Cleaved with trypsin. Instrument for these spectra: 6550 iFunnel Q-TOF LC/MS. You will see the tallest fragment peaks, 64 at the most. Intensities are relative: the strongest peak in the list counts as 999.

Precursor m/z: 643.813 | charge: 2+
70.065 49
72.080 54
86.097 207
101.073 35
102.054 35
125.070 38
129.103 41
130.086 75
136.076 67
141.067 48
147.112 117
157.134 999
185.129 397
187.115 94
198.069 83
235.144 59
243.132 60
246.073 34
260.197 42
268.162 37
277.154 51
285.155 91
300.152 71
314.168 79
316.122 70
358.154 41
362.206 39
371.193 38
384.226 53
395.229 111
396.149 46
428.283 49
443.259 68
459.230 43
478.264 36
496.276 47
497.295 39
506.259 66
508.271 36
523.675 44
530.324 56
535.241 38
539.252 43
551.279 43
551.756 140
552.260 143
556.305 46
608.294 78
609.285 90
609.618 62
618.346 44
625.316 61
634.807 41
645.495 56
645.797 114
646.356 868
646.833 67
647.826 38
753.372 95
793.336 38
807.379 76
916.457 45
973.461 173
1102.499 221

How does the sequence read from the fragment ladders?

In neutral form, the 2+ precursor at m/z 643.813 has a mass of 1285.611 Da.

The y ions, taken from the C-terminus, build up from water plus a proton (19.018):
y1 147.112: +128.094 = K
y3 395.229: +248.117 = a gap that may be F + T (this step gives no order)
y4 496.276: +101.047 = T
y5 625.316: +129.040 = E
y6 753.372: +128.056 = Q
y8 973.461: +220.089 = a gap that may be G + Y (this step gives no order)
y9 1102.499: +129.038 = E
Going from the last y ion to the whole peptide (MH+): 184.12 = a gap that may be A + L/I (this step gives no order)

The b ions, taken from the N-terminus, build up from a proton (1.007):
b2 185.129: +184.122 = a gap that may be A + L/I (this step gives no order)
b3 314.168: +129.039 = E
b4 371.193: +57.025 = G

Given the precursor mass, the b ion at 371.193 and the y ion at 753.372 break bonds that are 163.06 apart: Y

Partial sequence: [gap 184.122]EGYQET[gap 248.117]K.

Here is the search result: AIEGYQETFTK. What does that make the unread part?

Gap 184.122 -> AI (184.121)
Gap 248.117 -> FT (248.116)
Peptide mass: 1285.619 Da (calculated).

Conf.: 99%
Labelled peaks: 86.097 = L/I immonium, 102.054 = E immonium, 129.103 = y1-H2O, 130.086 = y1-NH3, 136.076 = Y immonium, 147.112 = y1, 157.134 = a2, 185.129 = b2, 243.132 = int. IE, 314.168 = b3, 371.193 = b4, 395.229 = y3, 478.264 = y4-H2O, 496.276 = y4, 551.756 = y9²⁺, 552.260 = y9²⁺ isotope, 608.294 = y10²⁺, 625.316 = y5, 634.807 = precursor-H2O²⁺, 753.372 = y6, 973.461 = y8, 1102.499 = y9